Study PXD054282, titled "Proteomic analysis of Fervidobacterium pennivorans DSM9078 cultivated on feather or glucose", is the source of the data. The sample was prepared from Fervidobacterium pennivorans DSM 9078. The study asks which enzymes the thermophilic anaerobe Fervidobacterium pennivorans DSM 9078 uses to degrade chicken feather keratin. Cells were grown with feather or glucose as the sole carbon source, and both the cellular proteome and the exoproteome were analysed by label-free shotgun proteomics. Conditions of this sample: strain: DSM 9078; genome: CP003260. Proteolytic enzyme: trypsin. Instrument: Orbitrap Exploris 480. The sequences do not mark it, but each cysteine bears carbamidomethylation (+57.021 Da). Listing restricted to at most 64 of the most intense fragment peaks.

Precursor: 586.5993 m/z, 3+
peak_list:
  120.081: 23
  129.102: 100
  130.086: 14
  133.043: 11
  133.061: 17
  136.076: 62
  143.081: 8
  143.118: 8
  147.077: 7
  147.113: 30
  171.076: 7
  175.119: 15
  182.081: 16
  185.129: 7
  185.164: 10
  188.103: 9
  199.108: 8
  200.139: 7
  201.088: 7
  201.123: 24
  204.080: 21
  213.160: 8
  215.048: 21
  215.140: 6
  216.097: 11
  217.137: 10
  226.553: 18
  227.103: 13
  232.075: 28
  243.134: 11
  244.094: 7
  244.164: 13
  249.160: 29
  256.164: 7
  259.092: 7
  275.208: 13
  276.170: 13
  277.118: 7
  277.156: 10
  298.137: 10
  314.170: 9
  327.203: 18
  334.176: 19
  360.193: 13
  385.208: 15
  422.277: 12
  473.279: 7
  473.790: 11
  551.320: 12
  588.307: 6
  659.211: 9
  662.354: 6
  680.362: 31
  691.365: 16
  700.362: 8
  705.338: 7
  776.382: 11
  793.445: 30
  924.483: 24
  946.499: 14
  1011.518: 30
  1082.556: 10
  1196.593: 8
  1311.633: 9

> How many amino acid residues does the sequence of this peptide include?
A total of 15 residues.

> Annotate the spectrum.
129.102 y1-H2O+, 680.362 y5+, 147.113 y1+, 1011.518 y8+, 793.445 y6+, 232.075 b2+, 924.483 y7+, 120.081 imm F, 204.080 a2+, 130.086 y1-NH3+, 275.208 y2+, 422.277 y3+, 551.320 y4+, 133.043 imm C(cam), 1082.556 y9+, 1311.633 y11+, 659.211 b6-NH3+, 1196.593 y10+, 662.354 y5-H2O+

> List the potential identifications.
ACNTDNASMIEEFKK
Est. probability: 99%

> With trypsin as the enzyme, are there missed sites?
1 in total, after K14.

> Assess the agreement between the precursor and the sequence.
Error in ppm: 0.0 (calculated m/z 586.5993).